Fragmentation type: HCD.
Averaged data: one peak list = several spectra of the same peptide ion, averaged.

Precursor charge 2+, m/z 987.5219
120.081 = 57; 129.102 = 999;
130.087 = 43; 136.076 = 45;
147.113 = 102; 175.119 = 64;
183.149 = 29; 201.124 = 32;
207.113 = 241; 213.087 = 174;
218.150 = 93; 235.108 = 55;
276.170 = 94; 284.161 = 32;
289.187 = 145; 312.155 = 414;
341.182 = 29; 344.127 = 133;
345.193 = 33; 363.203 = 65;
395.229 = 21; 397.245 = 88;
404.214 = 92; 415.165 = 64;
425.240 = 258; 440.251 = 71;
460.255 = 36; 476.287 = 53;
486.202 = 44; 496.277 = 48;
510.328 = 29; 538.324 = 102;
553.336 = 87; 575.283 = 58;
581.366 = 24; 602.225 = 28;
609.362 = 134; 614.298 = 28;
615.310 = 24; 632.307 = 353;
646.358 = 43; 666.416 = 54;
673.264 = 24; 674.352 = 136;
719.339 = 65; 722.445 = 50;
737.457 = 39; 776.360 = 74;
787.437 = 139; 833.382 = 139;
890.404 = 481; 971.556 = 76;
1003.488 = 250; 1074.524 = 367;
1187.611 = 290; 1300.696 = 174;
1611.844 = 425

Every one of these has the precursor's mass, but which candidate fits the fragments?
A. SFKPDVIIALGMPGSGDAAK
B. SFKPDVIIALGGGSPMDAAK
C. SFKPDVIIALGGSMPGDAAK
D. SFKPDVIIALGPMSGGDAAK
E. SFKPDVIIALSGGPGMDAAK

Answer: B

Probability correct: 0.99
Explained peaks: 147.113 is y1+ +K, 218.150 is y2+ +A, 289.187 is y3+ +A, 404.214 is y4+ +D, 632.307 is y6+ +PM, 719.339 is y7+ +S, 776.360 is y8+ +G, 833.382 is y9+ +G, 890.404 is y10+ +G, 1003.488 is y11+ +L, 1074.524 is y12+ +A, 1187.611 is y13+ +I, 1300.696 is y14+ +I, 1611.844 is y17+ +PDV, 235.108 is b2+ +SF, 363.203 is b3+ +K, 460.255 is b4+ +P, 575.283 is b5+ +D, 674.352 is b6+ +V, 787.437 is b7+ +I, 971.556 is b9+ +IA, 129.102 is y1-H2O+, 130.087 is y1-NH3+, 201.124 is y2-NH3+, 614.298 is y6-H2O+, 345.193 is b3-H2O+, 207.113 is a2+, 646.358 is a6+, 213.087 is int. PD, 276.170 is int. FK, 312.155 is int. PDV, 341.182 is int. KPD, 344.127 is int. PMD, 415.165 is int. PMDA, 425.240 is int. PDVI, 440.251 is int. KPDV, 486.202 is int. PMDAA, 538.324 is int. PDVII, 609.362 is int. PDVIIA, 120.081 is immonium F